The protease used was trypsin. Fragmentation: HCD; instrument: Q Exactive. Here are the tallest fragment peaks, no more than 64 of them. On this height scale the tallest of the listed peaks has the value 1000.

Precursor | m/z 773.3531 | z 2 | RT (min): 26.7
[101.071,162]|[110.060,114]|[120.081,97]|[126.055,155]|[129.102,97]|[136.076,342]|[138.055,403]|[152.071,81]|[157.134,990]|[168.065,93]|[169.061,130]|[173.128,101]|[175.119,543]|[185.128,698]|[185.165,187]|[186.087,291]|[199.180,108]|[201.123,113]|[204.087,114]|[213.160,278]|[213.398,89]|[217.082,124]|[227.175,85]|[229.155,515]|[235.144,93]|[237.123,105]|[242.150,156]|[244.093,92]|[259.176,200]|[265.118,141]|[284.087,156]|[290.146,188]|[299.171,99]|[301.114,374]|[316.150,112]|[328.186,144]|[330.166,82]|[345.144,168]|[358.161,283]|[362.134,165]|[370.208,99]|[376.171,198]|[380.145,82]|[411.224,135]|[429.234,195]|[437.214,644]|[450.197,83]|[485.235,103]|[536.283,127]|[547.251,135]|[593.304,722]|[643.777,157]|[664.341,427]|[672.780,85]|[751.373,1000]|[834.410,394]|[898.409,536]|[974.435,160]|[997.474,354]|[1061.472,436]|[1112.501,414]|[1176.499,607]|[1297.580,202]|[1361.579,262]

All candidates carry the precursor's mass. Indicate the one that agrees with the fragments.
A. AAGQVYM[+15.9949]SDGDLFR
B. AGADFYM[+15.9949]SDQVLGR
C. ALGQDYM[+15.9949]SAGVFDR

Option C. Series b and y, matched ions: 1 for A, 1 for B and 15 for C.

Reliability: confident, 99%
Ion assignments: 101.071 = Q immonium; 120.081 = F immonium; 136.076 = Y immonium; 157.134 = a2; 175.119 = y1; 185.128 = b2; 186.087 = int(GQ); 242.150 = b3; 244.093 = int(QD); 290.146 = y2; 299.171 = int(LGQ); 301.114 = int(GQD); 370.208 = b4; 437.214 = y3; 485.235 = b5; 536.283 = y4; 593.304 = y5; 643.777 = y11-H2O++; 664.341 = y6; 672.780 = y12-NH3++; 751.373 = y7; 834.410 = y8-CH4SO; 898.409 = y8; 997.474 = y9-CH4SO; 1061.472 = y9; 1112.501 = y10-CH4SO; 1176.499 = y10; 1297.580 = y12-CH4SO; 1361.579 = y12